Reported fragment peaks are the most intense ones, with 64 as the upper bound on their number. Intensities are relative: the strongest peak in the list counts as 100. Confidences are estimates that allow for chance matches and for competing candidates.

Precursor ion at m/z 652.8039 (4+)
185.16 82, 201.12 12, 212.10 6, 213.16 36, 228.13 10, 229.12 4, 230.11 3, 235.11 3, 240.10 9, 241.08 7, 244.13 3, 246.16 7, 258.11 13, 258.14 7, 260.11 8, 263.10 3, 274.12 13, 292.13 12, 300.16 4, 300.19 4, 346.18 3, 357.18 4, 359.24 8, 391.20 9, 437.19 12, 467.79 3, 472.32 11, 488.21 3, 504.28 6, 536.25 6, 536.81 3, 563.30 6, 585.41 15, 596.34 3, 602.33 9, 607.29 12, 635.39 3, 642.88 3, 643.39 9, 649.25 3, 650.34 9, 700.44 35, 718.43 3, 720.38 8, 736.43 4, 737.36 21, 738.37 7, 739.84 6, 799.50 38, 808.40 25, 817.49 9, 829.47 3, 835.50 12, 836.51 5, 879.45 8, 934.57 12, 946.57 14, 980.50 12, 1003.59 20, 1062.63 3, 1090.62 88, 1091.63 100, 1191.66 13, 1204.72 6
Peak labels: y2-H2O (258.14), b2 (274.12), b3 (437.19), b4 (536.25), y5 (563.30), b5 (607.29), y6 (650.34), b6 (720.38), y7 (737.36), y8 (808.40), y9 (879.45), y10 (980.50)
Sequence: LC(+57.02)YVALDFEQEMETAASSSSLEK 0.70; LC(+57.02)YVALDFEQEMQTAASSSSLEK selected as M+1 0.15
More than one peptide fits the precursor and some of the fragments.
Likely co-fragmented peptide: VLSGFVDIILAR (2+), giving b2 (213.16), y2 (246.16), b3 (300.19), y3 (359.24), y4 (472.32), b5 (504.28), y5 (585.41), y6 (700.44), y7 (799.50), y8 (946.57), y9 (1003.59), y10 (1090.62)

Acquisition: Sample organism: Nematostella vectensis. Digested with trypsin. Mass spectrometer Q Exactive, fragmentation HCD.